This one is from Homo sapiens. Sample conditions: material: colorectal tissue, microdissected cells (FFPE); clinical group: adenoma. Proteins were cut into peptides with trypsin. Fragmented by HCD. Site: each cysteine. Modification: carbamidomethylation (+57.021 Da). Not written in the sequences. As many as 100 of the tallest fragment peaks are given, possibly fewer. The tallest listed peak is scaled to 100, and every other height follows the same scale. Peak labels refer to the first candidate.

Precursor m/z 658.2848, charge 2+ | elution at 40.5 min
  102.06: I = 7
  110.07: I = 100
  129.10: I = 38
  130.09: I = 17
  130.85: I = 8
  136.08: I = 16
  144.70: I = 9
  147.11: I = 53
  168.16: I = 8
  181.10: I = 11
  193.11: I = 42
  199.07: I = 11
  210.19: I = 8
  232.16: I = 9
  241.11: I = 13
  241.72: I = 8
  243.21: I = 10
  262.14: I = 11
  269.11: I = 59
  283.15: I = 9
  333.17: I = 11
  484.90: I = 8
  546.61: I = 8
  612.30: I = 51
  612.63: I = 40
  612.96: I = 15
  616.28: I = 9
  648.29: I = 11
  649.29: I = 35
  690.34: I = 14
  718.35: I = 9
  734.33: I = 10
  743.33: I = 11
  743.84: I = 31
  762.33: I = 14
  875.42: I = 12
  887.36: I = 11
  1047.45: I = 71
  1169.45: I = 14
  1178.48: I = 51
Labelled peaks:
y1 +K	147.11
y2 +D	262.14
y3 +A	333.17
y6 +GEE	648.29
y7 +N	762.33
y8 +L	875.42
y10 +GD	1047.45
y11 +M	1178.48
b2 +HM	269.11
b11	1169.45
y1-H2O	129.10
y1-NH3	130.09
a2	241.11
E immonium	102.06
H immonium	110.07
What it could be:
1. HMGDLNGEEADK (0.99)
Formula: C52H82N16O22S
Monoisotopic mass: 1314.5510 Da
Mass error: +3.1 ppm
Species: Homo sapiens
Neutral mass: 1314.555 Da